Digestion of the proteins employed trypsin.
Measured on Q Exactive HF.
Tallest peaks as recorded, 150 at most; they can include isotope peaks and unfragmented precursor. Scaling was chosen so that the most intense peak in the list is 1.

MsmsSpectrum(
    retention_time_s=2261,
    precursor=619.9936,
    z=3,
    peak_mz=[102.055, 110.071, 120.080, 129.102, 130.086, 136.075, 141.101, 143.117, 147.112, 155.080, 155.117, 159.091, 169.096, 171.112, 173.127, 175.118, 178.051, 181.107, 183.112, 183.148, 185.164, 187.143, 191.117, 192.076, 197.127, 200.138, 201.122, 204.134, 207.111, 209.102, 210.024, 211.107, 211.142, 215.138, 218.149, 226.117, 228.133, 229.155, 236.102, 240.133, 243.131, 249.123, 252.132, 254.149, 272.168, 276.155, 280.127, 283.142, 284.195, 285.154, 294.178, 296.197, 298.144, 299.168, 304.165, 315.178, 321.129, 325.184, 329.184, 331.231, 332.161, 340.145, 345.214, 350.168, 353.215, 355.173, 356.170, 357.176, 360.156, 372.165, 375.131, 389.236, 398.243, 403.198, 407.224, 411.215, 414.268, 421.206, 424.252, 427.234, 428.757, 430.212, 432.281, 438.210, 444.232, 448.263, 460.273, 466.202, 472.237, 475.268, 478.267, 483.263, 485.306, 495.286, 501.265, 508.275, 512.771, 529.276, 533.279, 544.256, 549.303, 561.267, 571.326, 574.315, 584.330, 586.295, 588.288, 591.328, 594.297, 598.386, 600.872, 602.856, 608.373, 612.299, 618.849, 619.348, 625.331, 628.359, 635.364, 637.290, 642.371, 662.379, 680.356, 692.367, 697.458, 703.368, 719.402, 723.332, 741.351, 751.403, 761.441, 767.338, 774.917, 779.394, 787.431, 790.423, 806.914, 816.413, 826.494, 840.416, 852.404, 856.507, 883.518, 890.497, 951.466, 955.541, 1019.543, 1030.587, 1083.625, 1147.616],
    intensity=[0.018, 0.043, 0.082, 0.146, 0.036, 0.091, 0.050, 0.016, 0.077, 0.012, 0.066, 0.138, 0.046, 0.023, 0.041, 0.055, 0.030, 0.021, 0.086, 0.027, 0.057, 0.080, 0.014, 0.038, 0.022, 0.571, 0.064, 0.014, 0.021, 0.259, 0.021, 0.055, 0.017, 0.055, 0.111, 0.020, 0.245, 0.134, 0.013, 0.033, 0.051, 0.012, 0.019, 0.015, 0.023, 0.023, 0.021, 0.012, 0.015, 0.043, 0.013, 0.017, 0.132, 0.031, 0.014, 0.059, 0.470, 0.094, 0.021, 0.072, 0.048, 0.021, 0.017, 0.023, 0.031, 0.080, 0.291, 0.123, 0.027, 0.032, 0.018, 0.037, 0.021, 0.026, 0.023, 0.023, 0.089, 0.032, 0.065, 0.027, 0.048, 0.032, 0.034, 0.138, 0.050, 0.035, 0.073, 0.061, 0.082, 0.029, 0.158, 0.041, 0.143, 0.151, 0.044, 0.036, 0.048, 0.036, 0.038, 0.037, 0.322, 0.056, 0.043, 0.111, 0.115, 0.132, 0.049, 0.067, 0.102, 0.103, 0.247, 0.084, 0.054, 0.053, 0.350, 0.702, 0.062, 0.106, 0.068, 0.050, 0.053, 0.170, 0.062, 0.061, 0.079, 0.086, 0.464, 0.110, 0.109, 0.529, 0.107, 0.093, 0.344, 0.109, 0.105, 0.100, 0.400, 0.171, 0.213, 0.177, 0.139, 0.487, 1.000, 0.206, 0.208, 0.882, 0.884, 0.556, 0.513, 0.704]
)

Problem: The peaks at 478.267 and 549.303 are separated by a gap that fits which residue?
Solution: With a residue mass of 71.037, alanine (A) matches the gap of 71.036.

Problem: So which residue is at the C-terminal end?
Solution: The residue is lysine (K).

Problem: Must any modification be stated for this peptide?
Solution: Reportable modification: yes; oxidation on M13.

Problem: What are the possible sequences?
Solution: NIEPAWKEEVIAM(ox)LAK
ID confidence: 0.99

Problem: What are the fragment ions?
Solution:
- immonium E, 102.055
- y(1)-18, 129.102
- y(1)-17, 130.086
- y(1), 147.112
- immonium W, 159.091
- a(2), 200.138
- y(2)-17, 201.122
- b(2)-17, 211.107
- y(2), 218.149
- b(2), 228.133
- internal VIA, 284.195
- a(3), 329.184
- y(3), 331.231
- internal IAM(ox), 332.161
- b(3)-17, 340.145
- internal PAW, 355.173
- internal AM(ox)LA, 403.198
- b(7)-18^2, 411.215
- y(4)-64, 414.268
- y(4), 478.267
- y(5)-64, 485.306
- y(9)-18^2, 501.265
- y(5), 549.303
- y(10)^2, 574.315
- y(6)-64, 598.386
- y(6), 662.379
- y(7)-64, 697.458
- y(13)-64^2, 719.402
- internal PAWKEE, 741.351
- y(13)^2, 751.403
- y(14)-18^2, 806.914
- y(8)-64, 826.494
- y(8), 890.497
- y(9)-64, 955.541
- y(9), 1019.543

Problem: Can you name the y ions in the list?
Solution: y1, y2, y3, y4, y5, y6, y8, y9, y10 and y13.

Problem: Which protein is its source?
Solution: assimilatory sulfite reductase (ferredoxin) (PPAR00522_LOCUS3157, A0A7S0UMK6, Polytomella parva), residues 454 to 469.